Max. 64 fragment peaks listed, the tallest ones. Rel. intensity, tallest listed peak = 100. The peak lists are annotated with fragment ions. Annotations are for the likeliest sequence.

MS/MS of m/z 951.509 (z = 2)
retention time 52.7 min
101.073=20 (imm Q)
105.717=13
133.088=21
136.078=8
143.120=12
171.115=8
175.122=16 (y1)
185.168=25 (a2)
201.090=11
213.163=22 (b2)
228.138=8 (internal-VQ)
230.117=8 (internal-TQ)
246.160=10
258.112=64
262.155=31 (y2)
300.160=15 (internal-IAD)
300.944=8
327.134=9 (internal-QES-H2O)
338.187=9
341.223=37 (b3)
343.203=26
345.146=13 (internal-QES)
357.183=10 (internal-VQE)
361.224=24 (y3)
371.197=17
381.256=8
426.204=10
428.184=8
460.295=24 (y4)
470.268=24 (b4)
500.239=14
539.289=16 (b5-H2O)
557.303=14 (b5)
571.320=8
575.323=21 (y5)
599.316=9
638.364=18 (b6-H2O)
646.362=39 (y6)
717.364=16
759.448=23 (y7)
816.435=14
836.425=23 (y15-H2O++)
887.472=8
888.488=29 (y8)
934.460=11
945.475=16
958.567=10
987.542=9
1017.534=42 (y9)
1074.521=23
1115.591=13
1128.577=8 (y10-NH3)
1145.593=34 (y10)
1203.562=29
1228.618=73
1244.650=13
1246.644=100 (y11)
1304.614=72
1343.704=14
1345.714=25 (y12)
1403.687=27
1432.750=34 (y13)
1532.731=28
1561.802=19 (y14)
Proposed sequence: LVQESVTQEEIADVVSR (prob. 99%)
Mods: none | Elemental formula: C80H136N22O31 | Bonds covered: 15 of 16 | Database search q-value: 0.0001 | Protein: Chaperone protein ClpB (clpB, A0A2X0QM83) | Residues: 528-544
Probably co-isolated: AEGIEVTEEEVNEEVAR (2+), giving 201.090 (b2), 246.160 (y2), 258.112 (b3), 371.197 (b4), 500.239 (b5), 599.316 (b6), 717.364 (y6), 816.435 (y7), 945.475 (y8), 1074.521 (y9), 1203.562 (y10), 1304.614 (y11), 1403.687 (y12), 1532.731 (y13)

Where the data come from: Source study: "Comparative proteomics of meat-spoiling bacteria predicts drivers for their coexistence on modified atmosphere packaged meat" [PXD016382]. Sample conditions: material: bacterial cells; medium: meat simulation medium; time: exponential growth phase. The protease here was trypsin. Instrument: Q Exactive HF-X, HCD.